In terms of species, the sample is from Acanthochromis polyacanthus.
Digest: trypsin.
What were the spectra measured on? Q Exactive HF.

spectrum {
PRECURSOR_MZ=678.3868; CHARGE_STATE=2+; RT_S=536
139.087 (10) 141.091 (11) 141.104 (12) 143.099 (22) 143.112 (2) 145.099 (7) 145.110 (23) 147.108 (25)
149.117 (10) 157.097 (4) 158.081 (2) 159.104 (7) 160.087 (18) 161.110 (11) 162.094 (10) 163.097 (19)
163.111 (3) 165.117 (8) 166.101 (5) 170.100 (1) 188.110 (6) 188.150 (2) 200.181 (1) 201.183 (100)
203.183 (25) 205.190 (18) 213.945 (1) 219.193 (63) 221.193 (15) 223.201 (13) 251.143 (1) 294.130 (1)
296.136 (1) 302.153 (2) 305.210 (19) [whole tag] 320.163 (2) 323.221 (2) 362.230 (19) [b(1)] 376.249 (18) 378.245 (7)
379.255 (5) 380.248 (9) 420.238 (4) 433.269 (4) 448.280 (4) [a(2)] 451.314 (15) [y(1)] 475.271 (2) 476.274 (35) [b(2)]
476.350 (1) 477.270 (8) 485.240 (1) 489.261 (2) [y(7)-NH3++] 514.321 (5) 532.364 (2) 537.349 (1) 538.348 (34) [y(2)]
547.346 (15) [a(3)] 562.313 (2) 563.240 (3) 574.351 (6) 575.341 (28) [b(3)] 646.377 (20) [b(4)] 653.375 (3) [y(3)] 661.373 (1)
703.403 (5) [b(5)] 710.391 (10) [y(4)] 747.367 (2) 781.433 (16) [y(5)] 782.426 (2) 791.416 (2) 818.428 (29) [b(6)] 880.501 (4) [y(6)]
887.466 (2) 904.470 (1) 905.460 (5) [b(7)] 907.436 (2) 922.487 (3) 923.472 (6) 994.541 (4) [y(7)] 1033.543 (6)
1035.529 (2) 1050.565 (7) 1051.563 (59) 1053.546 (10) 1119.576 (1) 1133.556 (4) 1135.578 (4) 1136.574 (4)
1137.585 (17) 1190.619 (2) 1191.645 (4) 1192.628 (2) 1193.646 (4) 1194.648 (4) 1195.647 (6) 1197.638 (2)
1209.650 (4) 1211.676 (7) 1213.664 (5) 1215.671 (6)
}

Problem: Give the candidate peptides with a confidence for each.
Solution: {"(+304.21)-GNVAGDSK(+304.21)": 0.99}

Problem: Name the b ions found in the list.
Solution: b1, b2, b3, b4, b5, b6 and b7.

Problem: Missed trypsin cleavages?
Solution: The peptide contains none.

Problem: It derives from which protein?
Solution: Elongation factor 1-alpha (A0A3Q1ECI9), residues 323 to 330; it is shared, with other genes numbering 3.

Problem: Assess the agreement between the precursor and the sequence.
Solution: -5.6 ppm, based on a calculated m/z of 678.3906.